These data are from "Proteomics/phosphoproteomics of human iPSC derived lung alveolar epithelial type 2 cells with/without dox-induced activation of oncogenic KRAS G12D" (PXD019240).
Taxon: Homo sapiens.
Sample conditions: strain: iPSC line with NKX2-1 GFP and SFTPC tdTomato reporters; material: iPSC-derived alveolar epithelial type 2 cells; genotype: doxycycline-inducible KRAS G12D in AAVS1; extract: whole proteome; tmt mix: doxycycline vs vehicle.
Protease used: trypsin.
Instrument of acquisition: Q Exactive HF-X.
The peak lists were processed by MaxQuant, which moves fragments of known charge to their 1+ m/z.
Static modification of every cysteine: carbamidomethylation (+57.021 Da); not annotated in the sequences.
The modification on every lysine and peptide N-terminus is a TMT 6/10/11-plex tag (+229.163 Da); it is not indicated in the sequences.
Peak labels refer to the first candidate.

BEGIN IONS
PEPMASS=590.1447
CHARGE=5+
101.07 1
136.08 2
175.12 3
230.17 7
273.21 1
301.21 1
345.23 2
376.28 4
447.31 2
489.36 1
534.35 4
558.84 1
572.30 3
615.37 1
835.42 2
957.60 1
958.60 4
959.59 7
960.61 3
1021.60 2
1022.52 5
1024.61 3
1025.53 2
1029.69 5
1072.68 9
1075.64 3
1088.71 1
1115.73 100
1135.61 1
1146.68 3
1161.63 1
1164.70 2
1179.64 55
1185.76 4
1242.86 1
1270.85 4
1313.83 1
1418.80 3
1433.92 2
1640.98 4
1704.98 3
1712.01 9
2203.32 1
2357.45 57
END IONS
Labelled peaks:
175.12 → y1
1075.64 → y8
1146.68 → y9
1418.80 → y12
959.59 → b5
1072.68 → b6
1185.76 → b7
1313.83 → b8
101.07 → immonium Q
230.17 → intact tag
Sequence: KTAAELLQSQGSQAGGSQTLKR
Estimated confidence: strong
Mods: only the fixed ones; Elemental formula: C117[13C]12H223N34[15N]3O40; Matched intensity: 12%; Source protein: Septin-6 (SEPTIN6, Q14141); Protein positions: 400-421; Protein's organism: Homo sapiens; Measured neutral mass: 2945.687 Da